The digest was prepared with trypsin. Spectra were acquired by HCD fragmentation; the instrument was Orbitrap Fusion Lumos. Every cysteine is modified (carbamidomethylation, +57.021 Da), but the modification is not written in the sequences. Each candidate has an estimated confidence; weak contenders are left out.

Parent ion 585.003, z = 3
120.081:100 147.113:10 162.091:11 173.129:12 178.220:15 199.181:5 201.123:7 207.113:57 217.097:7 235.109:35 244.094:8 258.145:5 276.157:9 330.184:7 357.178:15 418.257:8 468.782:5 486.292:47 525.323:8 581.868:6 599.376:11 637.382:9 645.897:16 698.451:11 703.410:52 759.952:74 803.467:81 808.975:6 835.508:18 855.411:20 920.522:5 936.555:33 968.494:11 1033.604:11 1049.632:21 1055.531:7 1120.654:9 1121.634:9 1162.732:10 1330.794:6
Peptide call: FSLDQLITHVLPLEK
Certainty: 99%
Other candidates: -
Modified residues: none
Elemental formula: C82H133N19O23
Theoretical neutral mass: 1751.9822 Da
Share of listed intensity explained: 86%
Cleavages seen: 13 of 14
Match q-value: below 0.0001
Measured neutral mass: 1751.987 Da
Interpreted peaks: 147.113 is y1 +K, 276.157 is y2 +E, 486.292 is y4 +PL, 599.376 is y5 +L, 698.451 is y6 +V, 835.508 is y7 +H, 418.257 is y7^2, 936.555 is y8 +T, 468.782 is y8^2, 1049.632 is y9 +I, 525.323 is y9^2, 1162.732 is y10 +L, 581.868 is y10^2, 645.897 is y11^2 +Q, 703.410 is y12^2 +D, 759.952 is y13^2 +L, 803.467 is y14^2 +S, 235.109 is b2 +FS, 258.145 is y2-H2O, 637.382 is y11-NH3^2, 217.097 is b2-H2O, 330.184 is b3-H2O, 207.113 is a2, 173.129 is int. SL-CO, 201.123 is int. SL, 244.094 is int. DQ, 357.178 is int. LDQ, 120.081 is immonium F